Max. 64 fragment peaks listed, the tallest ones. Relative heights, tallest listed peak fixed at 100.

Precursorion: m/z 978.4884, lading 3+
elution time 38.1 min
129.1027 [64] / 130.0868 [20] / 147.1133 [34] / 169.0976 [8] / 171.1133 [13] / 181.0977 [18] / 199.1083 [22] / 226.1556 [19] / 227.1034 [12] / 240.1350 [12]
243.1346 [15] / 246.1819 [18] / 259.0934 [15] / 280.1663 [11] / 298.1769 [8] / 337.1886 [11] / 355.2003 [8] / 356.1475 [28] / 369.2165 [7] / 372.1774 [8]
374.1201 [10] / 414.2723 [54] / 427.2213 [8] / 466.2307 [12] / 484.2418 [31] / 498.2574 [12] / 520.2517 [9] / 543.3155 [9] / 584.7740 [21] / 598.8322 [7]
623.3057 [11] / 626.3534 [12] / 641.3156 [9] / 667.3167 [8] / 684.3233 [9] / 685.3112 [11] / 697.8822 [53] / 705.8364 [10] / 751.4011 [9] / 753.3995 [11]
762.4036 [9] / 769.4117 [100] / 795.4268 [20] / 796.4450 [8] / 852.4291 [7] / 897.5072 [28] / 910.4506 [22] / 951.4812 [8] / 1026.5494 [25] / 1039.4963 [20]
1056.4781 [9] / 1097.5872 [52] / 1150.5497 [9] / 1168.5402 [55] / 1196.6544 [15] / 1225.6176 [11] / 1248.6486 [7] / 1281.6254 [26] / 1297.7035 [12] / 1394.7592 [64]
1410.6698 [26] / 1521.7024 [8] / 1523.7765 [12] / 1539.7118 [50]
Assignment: KPEEPTIDEELEEPTVAEKPEEPAVK - firm, 99%
Calculated mass: 2932.4441 Da
Precursor error: -0.2 ppm
Cleavages seen: 20 of 25
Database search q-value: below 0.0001
Measured neutral mass: 2932.443 Da
Order not fixed by the main ion series: K1-P2, P5-I7, P20-E21, P23-A24
Ions assigned:
129.1027 [64] [y1-H2O] / 130.0868 [20] [y1-NH3] / 147.1133 [34] [y1] / 169.0976 [8] [b3-H2O++] / 171.1133 [13] [internal VA] / 181.0977 [18] [internal PT-H2O] / 199.1083 [22] [internal PT] / 226.1556 [19] [b2] / 227.1034 [12] [internal PE] / 240.1350 [12] [unassigned]
243.1346 [15] [internal EL] / 246.1819 [18] [y2] / 259.0934 [15] [internal EE] / 280.1663 [11] [internal PTV-H2O] / 298.1769 [8] [internal PTV] / 337.1886 [11] [b3-H2O] / 355.2003 [8] [b3] / 356.1475 [28] [internal PEE] / 369.2165 [7] [internal PTVA] / 372.1774 [8] [internal EEL]
374.1201 [10] [internal DEE] / 414.2723 [54] [y4] / 427.2213 [8] [internal PTID] / 466.2307 [12] [b4-H2O] / 484.2418 [31] [b4] / 498.2574 [12] [internal PTVAE] / 520.2517 [9] [b9++] / 543.3155 [9] [y5] / 584.7740 [21] [b10++] / 598.8322 [7] [y11++]
623.3057 [11] [internal PEEPAV] / 626.3534 [12] [internal PTVAEK] / 641.3156 [9] [b11++] / 667.3167 [8] [unassigned] / 684.3233 [9] [unassigned] / 685.3112 [11] [unassigned] / 697.8822 [53] [y13++] / 705.8364 [10] [b12++] / 751.4011 [9] [y7-H2O] / 753.3995 [11] [y14-H2O++]
762.4036 [9] [y14++] / 769.4117 [100] [y7] / 795.4268 [20] [b7] / 796.4450 [8] [unassigned] / 852.4291 [7] [unassigned] / 897.5072 [28] [y8] / 910.4506 [22] [b8] / 951.4812 [8] [unassigned] / 1026.5494 [25] [y9] / 1039.4963 [20] [b9]
1056.4781 [9] [unassigned] / 1097.5872 [52] [y10] / 1150.5497 [9] [unassigned] / 1168.5402 [55] [b10] / 1196.6544 [15] [y11] / 1225.6176 [11] [y22++] / 1248.6486 [7] [unassigned] / 1281.6254 [26] [b11] / 1297.7035 [12] [y12] / 1394.7592 [64] [y13]
1410.6698 [26] [b12] / 1521.7024 [8] [b13-H2O] / 1523.7765 [12] [unassigned] / 1539.7118 [50] [b13]

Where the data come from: The peptides come from proteins digested with trypsin. Precursors were fragmented using HCD.